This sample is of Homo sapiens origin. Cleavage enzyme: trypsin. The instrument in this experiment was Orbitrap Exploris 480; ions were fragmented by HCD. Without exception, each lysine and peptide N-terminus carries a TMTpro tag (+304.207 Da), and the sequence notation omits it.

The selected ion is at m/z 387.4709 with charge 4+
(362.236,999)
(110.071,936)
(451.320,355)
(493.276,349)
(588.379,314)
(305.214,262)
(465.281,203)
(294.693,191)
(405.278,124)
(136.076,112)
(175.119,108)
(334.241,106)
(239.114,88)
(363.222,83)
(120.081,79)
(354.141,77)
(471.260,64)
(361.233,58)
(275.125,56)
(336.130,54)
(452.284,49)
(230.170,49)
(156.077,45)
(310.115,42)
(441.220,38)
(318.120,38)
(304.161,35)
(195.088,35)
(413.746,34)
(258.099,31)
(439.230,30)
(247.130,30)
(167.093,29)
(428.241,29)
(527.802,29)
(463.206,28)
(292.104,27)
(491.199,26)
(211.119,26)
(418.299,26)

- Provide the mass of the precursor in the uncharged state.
  1545.854 Da, found by subtracting 1.00728 from the m/z and multiplying the difference by 4.

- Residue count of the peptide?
  8 amino acid residues.

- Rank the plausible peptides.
  1. GMLDTHHK 0.99

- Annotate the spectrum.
  m/z 362.236: b1
m/z 110.071: imm H
m/z 451.320: y1
m/z 493.276: b2
m/z 588.379: y2
m/z 305.214: intact tag
m/z 465.281: a2
m/z 294.693: y2 2+
m/z 334.241: a1
m/z 239.114: internal TH
m/z 363.222: y3 2+
m/z 354.141: internal DTH
m/z 471.260: y5 2+
m/z 275.125: internal HH
m/z 336.130: internal DTH-H2O
m/z 413.746: y4 2+
m/z 247.130: internal HH-CO
m/z 527.802: y6 2+
m/z 491.199: internal DTHH
m/z 211.119: internal TH-CO

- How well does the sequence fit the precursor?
  The m/z should be 387.4718 in theory, so the error is -2.4 ppm.

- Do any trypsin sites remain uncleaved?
  There are none.